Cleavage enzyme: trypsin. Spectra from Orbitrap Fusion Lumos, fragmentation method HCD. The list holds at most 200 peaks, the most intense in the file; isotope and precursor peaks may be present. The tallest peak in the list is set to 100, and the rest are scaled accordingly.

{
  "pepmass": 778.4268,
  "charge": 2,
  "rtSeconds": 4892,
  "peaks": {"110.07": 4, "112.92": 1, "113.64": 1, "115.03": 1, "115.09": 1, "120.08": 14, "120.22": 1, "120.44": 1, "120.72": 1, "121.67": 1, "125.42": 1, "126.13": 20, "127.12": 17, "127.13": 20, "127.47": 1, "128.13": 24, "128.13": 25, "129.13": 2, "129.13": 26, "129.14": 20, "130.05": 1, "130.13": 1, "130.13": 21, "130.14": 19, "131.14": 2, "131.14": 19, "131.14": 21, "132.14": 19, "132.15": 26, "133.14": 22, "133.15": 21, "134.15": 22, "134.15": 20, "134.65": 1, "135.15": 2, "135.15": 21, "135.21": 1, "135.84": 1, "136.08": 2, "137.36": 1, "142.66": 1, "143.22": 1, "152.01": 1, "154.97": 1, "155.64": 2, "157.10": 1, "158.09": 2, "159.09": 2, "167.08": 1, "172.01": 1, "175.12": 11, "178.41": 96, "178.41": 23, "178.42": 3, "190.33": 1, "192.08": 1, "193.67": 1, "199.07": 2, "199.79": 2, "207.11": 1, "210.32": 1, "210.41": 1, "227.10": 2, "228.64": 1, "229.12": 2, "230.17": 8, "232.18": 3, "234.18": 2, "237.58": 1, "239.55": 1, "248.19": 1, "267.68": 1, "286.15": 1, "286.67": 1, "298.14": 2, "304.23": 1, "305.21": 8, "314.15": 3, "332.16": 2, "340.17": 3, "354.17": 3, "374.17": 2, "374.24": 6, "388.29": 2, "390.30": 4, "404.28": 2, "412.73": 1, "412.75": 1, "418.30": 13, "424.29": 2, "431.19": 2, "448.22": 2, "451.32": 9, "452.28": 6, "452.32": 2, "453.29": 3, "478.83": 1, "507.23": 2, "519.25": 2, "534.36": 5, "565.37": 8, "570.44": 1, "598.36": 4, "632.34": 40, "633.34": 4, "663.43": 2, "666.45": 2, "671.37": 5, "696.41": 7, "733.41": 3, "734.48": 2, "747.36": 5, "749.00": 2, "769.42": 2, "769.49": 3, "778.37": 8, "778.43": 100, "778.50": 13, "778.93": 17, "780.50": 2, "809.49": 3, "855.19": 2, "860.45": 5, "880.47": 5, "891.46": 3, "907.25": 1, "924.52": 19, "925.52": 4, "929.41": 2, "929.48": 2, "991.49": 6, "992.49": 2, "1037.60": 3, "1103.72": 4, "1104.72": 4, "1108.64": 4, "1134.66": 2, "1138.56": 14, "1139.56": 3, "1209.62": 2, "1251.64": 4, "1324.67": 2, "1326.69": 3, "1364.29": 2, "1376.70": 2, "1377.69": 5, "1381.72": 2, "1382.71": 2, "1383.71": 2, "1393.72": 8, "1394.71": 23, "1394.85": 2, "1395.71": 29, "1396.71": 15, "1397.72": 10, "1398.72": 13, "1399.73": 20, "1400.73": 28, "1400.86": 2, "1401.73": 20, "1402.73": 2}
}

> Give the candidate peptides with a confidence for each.
(tmtpro)-LFMIDLAGSER (confident, 99%)

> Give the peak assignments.
175.12 y(1), 448.22 y(4), 519.25 y(5), 632.34 y(6), 747.36 y(7), 860.45 y(8), 991.49 y(9), 1138.56 y(10), 418.30 b(1), 565.37 b(2), 696.41 b(3), 809.49 b(4), 924.52 b(5), 1037.60 b(6), 1108.64 b(7), 158.09 y(1)-NH3, 286.15 y(2)-H2O, 374.17 y(3)-NH3, 431.19 y(4)-NH3, 390.30 a(1), 769.42 prec-H2O^2, 778.43 prec^2, 507.23 FMID internal, 120.08 F immonium, 305.21 tag ion, 126.13 reporter ion, 127.12 reporter ion, 127.13 reporter ion, 128.13 reporter ion, 128.13 reporter ion, 129.13 reporter ion, 129.13 reporter ion, 129.14 reporter ion, 130.13 reporter ion, 130.13 reporter ion, 130.14 reporter ion, 131.14 reporter ion, 131.14 reporter ion, 131.14 reporter ion, 132.14 reporter ion, 132.15 reporter ion, 133.14 reporter ion, 133.15 reporter ion, 134.15 reporter ion, 134.15 reporter ion, 135.15 reporter ion, 135.15 reporter ion, 633.34 y(6)+i, 778.93 prec^2+i, 925.52 b(5)+i, 992.49 y(9)+i, 1139.56 y(10)+i